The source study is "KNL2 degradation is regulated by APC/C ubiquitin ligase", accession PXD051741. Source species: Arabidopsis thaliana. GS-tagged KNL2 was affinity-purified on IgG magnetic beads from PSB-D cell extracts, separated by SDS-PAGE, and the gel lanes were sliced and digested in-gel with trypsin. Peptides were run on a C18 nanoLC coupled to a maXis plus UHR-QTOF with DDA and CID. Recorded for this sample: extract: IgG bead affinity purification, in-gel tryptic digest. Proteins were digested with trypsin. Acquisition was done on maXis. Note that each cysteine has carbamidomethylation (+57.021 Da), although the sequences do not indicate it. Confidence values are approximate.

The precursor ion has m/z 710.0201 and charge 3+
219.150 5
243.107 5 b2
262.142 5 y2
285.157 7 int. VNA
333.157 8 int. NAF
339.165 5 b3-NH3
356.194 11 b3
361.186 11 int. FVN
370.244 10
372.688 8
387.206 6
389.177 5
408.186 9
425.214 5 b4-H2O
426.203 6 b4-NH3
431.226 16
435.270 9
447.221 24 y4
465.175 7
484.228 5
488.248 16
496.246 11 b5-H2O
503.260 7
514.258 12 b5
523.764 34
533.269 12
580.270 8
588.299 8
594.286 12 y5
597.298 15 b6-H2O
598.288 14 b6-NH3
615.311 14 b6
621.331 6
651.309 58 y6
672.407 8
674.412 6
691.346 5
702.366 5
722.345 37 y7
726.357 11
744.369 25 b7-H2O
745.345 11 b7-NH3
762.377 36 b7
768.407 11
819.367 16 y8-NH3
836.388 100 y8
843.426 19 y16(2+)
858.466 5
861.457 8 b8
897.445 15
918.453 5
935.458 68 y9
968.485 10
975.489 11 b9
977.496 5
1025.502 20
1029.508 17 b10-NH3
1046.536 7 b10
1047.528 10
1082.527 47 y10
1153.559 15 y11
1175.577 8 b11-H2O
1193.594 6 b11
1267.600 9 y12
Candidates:
#1 QNLSATFVNAFVNAGFGQDK [near certain]
Mods: none | Elemental formula: C95H142N26O30 | Theoretical neutral mass: 2127.0385 Da | Cleavages seen: 16 of 19 | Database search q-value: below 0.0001 | Order not shown by the fragments: Q1-N2, G17-Q18, D19-K20